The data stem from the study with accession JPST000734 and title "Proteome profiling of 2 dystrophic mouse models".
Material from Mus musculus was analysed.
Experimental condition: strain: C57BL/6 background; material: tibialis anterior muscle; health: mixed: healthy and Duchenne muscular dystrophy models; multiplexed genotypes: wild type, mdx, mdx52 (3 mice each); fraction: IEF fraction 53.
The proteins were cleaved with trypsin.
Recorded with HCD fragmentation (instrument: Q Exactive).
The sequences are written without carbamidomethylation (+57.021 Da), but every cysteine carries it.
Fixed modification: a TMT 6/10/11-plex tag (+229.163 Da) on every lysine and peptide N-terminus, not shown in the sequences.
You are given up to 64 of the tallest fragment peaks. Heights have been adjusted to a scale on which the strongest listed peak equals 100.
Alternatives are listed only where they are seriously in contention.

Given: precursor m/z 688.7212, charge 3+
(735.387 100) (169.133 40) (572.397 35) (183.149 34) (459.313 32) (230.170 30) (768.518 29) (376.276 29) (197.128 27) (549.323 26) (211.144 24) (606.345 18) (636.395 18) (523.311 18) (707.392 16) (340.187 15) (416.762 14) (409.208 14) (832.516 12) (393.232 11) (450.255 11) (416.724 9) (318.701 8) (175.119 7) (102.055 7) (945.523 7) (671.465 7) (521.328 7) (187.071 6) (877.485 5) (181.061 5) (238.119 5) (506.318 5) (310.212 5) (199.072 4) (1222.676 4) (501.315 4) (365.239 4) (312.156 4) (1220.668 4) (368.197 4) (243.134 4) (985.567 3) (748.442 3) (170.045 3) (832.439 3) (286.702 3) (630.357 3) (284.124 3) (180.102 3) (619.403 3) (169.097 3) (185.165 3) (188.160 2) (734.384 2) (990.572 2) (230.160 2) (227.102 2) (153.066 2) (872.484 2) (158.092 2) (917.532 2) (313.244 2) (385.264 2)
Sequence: YGVGEPLESAPVLM[Oxidation]K
Certainty: confident, 99%
Other possibilities: none in contention
Chemical formula: C88[13C]8H156N18[15N]2O27S
Monoisotopic mass: 2063.1379 Da
Backbone bonds with an ion: 11 of 14
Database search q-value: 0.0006
From protein: Titin (Ttn, A2ASS6)
Precursor neutral mass: 2063.142 Da
Order not fixed by the main ion series: E8-A10, P11-V12
Labelled peaks:
* 102.055 = imm. E
* 230.170 = tag ion
* 284.124 = internal-GEP
* 286.702 = y3-CH4SO(2+)
* 310.212 = internal-PVL
* 318.701 = y3(2+)
* 340.187 = internal-EPL
* 365.239 = a1
* 376.276 = y1
* 393.232 = b1
* 416.762 = y5(2+)
* 450.255 = b2
* 459.313 = y2-CH4SO
* 521.328 = a3
* 523.311 = y2
* 549.323 = b3
* 572.397 = y3-CH4SO
* 606.345 = b4
* 636.395 = y3
* 671.465 = y4-CH4SO
* 707.392 = a5
* 735.387 = b5
* 768.518 = y5-CH4SO
* 832.439 = b6
* 832.516 = y5
* 917.532 = a7
* 945.523 = b7